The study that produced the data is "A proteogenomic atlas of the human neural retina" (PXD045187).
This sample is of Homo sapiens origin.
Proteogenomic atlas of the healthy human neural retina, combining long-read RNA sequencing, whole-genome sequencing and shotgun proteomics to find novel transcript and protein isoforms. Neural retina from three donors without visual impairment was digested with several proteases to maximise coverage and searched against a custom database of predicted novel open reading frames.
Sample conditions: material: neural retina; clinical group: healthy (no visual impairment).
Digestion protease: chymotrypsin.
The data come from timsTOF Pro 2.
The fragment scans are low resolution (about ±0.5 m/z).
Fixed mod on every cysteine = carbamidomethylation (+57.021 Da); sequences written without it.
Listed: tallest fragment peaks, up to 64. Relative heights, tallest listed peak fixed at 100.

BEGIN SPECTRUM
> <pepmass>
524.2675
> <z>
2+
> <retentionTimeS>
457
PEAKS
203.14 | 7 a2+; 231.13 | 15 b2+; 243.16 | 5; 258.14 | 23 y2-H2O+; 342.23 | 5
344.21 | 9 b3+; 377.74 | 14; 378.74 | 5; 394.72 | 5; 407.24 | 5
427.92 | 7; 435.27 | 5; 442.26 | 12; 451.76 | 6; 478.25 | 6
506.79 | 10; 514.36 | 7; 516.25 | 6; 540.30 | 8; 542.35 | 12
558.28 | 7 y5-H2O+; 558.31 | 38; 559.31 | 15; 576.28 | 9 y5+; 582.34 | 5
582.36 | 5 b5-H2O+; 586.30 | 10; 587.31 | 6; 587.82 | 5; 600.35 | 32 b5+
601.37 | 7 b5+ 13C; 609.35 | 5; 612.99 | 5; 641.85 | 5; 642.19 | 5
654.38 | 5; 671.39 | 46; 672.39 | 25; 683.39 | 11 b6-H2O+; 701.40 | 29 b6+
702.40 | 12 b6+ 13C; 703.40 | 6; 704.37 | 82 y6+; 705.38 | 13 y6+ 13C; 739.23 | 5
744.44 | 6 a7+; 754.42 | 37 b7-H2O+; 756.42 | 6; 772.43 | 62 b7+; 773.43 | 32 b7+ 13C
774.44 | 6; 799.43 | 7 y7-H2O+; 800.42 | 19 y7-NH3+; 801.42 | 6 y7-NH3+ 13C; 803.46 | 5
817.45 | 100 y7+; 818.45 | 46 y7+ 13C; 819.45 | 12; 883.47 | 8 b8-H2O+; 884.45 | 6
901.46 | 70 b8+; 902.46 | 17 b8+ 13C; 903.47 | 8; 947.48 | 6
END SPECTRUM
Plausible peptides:
1. TEIKQTAEQ	0.99
Elemental formula: C43H74N12O18
Backbone bonds with an ion: 7 of 8
Protein: Complexin-4 (CPLX4, Q7Z7G2)
Location: 147-155
Taxon: Homo sapiens
Peptide ends: one end was not made by the enzyme
Order taken from the database: T1-E2